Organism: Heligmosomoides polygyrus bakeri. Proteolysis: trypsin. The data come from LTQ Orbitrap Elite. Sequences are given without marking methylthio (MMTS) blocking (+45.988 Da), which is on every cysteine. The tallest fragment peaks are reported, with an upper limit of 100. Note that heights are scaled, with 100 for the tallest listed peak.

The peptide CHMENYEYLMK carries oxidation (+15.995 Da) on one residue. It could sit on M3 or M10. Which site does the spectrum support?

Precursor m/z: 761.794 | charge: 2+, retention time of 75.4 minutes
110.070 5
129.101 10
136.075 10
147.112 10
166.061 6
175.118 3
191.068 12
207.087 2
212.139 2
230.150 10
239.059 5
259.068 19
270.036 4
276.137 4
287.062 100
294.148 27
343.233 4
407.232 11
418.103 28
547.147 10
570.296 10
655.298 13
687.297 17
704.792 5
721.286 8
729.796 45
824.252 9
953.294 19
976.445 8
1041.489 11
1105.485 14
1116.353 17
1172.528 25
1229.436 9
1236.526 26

The modified residue is M10: CHMENYEYLM[+15.9949]K. A modification at M10 accounts for y2+ at 294.148, b3+ at 418.103 and b7+ at 953.294, whereas one at M3 does not.

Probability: 99%
What each peak is:
b2+ 287.062
precursor-CH4SO++ 729.796
b3+ 418.103
y2+ 294.148
y9+ 1236.526
y9-CH4SO+ 1172.528
b7+ 953.294
a2+ 259.068
b8+ 1116.353
y10++ 687.297
y8+ 1105.485
y10-CH4SO++ 655.298
y8-CH4SO+ 1041.489
y3+ 407.232
y1-H2O+ 129.101
y4+ 570.296
b4+ 547.147
y1+ 147.112
Imm-Y 136.075
y2-CH4SO+ 230.150
b9+ 1229.436
b6+ 824.252
y7+ 976.445
Imm-H 110.070
y3-CH4SO+ 343.233
y2-H2O+ 276.137